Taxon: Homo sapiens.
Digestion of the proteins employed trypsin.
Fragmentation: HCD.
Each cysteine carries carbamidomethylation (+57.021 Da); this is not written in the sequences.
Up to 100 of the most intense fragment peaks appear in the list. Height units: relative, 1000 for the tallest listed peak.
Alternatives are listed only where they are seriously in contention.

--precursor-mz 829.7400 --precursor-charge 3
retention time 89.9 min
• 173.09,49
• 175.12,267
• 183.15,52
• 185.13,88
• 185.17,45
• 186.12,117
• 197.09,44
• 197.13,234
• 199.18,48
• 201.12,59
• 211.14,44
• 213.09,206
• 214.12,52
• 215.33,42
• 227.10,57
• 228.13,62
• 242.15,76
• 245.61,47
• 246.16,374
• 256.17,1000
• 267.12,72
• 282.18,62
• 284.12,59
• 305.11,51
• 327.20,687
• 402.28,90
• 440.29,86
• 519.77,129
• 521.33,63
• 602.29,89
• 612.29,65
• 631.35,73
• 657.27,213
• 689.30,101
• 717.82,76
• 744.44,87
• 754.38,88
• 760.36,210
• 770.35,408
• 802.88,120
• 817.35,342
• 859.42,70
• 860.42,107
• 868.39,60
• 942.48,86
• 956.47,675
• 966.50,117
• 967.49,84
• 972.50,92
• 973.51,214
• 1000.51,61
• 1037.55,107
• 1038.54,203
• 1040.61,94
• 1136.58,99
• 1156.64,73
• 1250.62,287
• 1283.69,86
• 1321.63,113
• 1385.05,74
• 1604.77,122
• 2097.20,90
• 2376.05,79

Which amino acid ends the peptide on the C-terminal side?
It is arginine (R).

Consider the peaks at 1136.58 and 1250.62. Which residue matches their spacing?
A gap of 114.04 fits asparagine (N), residue mass 114.04.

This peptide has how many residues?
The peptide is 22 residues long.

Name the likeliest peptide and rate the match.
  [Carbamyl]-VIAINVDDPDAANYNDINDVKR, confident, 99%

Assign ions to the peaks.
y1 (175.12) | y3 (402.28) | y5 (631.35) | y6 (744.44) | y8 (973.51) | y9 (1136.58) | y10 (1250.62) | y14 (1604.77) | y14 2+ (802.88) | b2 (256.17) | b3 (327.20) | b4 (440.29) | y8-NH3 (956.47) | internal IA (185.13) | internal NV-CO (186.12) | internal DP (213.09) | internal NV (214.12) | internal IN (228.13) | internal PDA (284.12)

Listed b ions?
b2, b3 and b4.

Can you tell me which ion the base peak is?
The ion b2 gives the peak at m/z 256.17; it corresponds to the first 2 residues (VI), charge 1+.